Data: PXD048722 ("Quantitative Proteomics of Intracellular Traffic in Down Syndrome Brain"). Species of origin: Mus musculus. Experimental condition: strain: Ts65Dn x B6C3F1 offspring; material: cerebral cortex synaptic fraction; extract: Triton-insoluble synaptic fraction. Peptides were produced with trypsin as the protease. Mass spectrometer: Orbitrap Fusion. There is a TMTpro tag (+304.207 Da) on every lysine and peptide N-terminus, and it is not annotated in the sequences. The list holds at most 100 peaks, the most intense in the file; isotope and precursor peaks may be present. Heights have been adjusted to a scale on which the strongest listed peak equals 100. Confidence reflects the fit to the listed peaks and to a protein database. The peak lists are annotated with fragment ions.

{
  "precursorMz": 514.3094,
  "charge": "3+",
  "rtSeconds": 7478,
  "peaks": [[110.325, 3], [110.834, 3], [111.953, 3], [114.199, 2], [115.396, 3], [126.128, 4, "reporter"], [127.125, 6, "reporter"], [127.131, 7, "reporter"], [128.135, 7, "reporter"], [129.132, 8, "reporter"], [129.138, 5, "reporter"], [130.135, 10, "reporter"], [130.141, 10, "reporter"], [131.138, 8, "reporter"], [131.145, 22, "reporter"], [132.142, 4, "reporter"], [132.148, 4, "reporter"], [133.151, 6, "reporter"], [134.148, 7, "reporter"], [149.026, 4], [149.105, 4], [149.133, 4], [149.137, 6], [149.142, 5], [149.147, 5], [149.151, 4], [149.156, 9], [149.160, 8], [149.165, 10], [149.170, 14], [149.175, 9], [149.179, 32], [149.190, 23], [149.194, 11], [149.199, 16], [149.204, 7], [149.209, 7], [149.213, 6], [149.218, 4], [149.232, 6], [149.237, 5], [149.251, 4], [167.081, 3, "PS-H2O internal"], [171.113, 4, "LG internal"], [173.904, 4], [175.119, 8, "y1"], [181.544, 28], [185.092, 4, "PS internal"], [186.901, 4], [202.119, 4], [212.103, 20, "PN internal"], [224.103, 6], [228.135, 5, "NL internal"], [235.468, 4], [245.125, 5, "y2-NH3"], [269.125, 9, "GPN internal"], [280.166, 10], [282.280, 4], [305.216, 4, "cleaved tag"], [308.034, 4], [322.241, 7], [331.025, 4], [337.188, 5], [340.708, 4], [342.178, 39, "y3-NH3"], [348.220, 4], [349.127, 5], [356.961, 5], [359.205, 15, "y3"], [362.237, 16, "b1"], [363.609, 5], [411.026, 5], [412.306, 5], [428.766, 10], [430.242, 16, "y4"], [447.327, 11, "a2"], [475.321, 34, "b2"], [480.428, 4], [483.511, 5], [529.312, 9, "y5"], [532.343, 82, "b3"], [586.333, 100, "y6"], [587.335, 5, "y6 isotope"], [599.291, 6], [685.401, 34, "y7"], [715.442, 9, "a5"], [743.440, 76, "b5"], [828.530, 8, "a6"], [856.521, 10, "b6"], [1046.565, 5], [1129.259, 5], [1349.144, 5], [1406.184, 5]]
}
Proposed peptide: GLGPNLVGVAPSR
Confidence in the match: very high
PTMs: only the fixed ones
Error: +0.4 ppm
Matched intensity: 63%
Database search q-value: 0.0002
Order not fixed by the main ion series: P4-N5, P11-S12